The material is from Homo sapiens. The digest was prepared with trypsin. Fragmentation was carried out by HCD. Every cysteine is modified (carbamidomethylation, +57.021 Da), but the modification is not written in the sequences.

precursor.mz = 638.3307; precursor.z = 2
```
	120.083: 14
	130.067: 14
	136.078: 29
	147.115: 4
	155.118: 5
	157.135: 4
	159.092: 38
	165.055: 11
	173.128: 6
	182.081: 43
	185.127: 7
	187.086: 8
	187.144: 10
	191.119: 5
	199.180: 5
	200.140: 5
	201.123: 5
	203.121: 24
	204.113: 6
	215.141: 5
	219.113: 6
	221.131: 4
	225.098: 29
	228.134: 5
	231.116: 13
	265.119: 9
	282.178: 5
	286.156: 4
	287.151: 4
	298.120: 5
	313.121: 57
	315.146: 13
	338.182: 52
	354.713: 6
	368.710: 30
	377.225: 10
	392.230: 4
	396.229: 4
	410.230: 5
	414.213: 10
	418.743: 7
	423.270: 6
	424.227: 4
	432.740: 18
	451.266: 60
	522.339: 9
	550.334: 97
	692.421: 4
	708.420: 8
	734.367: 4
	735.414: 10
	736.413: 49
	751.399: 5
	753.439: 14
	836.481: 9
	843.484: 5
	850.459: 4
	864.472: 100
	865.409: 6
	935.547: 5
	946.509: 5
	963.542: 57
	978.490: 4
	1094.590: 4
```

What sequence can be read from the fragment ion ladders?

The precursor's neutral mass is 1274.647 Da, given m/z 638.3307 and charge 2+.

The b ions, taken from the N-terminus, build up from a proton (1.007):
b2 225.098: +224.091 = tentatively H + S, order unknown
b3 338.182: +113.084 = L/I
b4 451.266: +113.084 = L/I
b5 550.334: +99.068 = V
b6 736.413: +186.079 = W
b7 864.472: +128.059 = Q
b8 963.542: +99.070 = V
b9 1094.590: +131.048 = M
Last b ion to MH+ minus water: 163.05 = Y

Together the steps give <gap 224.091>LLVWQVMY, with each open stretch written as its mass. L = Leu or Ile.

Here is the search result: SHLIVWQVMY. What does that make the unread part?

SH weighs 224.091, for the gap of 224.091.
Whole peptide: calculated 1274.648 Da, measured 1274.647.

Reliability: confident
Fragment assignments: y1 at 182.08, y2 at 313.12, b2 at 225.10, b3 at 338.18, b4 at 451.27, b5 at 550.33, b6 at 736.41, b6²⁺ at 368.71, b7 at 864.47, b7²⁺ at 432.74, b8 at 963.54, b9 at 1094.59, b7-NH3²⁺ at 424.23, b8-NH3 at 946.51, a4 at 423.27, a5 at 522.34, a6 at 708.42, a7 at 836.48, a8 at 935.55, int. QV-CO at 200.14, int. VM-CO at 203.12, int. QV at 228.13, int. VM at 231.12, int. VW at 286.16, int. WQ-CO at 287.15, int. WQ at 315.15, int. VWQ at 414.21, immonium Y at 136.08, immonium W at 159.09